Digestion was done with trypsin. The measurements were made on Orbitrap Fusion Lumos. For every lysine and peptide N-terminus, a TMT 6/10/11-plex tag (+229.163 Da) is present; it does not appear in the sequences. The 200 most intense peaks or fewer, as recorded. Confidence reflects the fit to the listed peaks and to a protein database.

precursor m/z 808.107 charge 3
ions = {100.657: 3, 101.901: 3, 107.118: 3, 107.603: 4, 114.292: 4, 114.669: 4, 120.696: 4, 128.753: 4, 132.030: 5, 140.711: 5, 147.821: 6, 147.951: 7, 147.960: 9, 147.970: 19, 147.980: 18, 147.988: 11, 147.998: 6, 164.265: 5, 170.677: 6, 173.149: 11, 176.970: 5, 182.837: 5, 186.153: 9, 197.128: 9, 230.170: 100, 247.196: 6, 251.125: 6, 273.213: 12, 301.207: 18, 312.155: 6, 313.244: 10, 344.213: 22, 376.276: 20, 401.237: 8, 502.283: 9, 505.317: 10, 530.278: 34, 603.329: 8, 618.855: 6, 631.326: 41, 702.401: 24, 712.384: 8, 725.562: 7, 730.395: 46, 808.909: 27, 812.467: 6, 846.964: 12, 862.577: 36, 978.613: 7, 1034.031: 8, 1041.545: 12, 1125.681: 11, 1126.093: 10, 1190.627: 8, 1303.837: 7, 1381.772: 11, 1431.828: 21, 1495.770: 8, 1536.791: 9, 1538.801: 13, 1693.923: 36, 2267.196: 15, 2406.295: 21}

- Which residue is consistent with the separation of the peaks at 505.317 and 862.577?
  The observed gap, 357.260, agrees with the residue mass of lysine (K) with a TMT 6/10/11-plex tag, 357.258.

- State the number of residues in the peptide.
  Residues: 15.

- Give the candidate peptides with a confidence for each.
  NGETVPVDEQFDKEK
Estimated probability: 0.99

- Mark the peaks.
  230.170 -> cleaved tag, 312.155 -> internal-PVD, 344.213 -> b1, 376.276 -> y1, 401.237 -> b2, 502.283 -> a3, 505.317 -> y2, 530.278 -> b3, 603.329 -> a4, 631.326 -> b4, 702.401 -> a5, 712.384 -> b5-H2O, 730.395 -> b5, 846.964 -> y10^2, 862.577 -> y3, 1041.545 -> b8, 1381.772 -> y7